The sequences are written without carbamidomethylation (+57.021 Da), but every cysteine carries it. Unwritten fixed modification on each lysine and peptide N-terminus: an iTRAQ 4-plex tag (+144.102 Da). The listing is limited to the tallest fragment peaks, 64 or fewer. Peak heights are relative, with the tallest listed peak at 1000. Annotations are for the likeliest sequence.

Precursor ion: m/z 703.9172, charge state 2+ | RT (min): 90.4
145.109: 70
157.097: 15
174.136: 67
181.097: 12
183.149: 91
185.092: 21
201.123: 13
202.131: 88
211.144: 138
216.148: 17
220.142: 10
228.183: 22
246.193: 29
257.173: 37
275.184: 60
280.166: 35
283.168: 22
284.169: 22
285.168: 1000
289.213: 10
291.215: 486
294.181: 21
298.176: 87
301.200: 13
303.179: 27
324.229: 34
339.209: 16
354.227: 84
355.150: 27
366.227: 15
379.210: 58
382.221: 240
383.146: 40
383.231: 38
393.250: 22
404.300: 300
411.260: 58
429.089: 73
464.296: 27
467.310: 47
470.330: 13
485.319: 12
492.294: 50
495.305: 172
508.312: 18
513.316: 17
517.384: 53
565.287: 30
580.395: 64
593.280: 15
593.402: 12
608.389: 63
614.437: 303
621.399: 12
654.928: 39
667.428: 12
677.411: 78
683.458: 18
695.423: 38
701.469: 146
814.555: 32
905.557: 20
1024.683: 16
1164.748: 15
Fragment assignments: 291.215 y1 +K, 404.300 y2 +I, 517.384 y3 +L, 614.437 y4 +P, 701.469 y5 +S, 814.555 y6 +I, 1024.683 y8 +PL, 202.131 b1 +G, 383.146 b2 +T[Phospho], 593.280 b4 +PL, 683.458 y5-H2O, 285.168 b2-H3PO4, 382.221 b3-H3PO4, 495.305 b4-H3PO4, 608.389 b5-H3PO4, 905.557 b8-H3PO4, 174.136 a1, 355.150 a2, 565.287 a4, 654.928 precursor-H3PO4++, 157.097 int SP-CO, 183.149 int PL-CO, 185.092 int SP, 201.123 int IS, 211.144 int PL, 280.166 int ISP-H2O, 298.176 int ISP, 324.229 int PLI, 411.260 int PLIS, 508.312 int PLISP, 621.399 int PLISPL, 145.109 whole tag, 383.231 b3-H3PO4 isotope
Matches:
- GT[Phospho]PLISPLIK 99%
Formula: C57[13C]6H112N13[15N]2O18P; Error: +0.6 ppm; Taxon: Homo sapiens

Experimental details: The sample material stems from Homo sapiens. IMAC phosphopeptide enrichment, iTRAQ labelling (metastatic 116/117, parent 114/115), SCX fractionation, reversed-phase LC-MS/MS on LTQ Orbitrap Velos with HCD or CID fragmentation. Conditions of this sample: strain: HCT116; material: cells; extract: IMAC phosphopeptide enrichment; itraq mix: metastatic clone (116, 117) and non-metastatic parent clone (114, 115). Proteolytic enzyme: trypsin. The instrument in this experiment was LTQ Orbitrap Velos.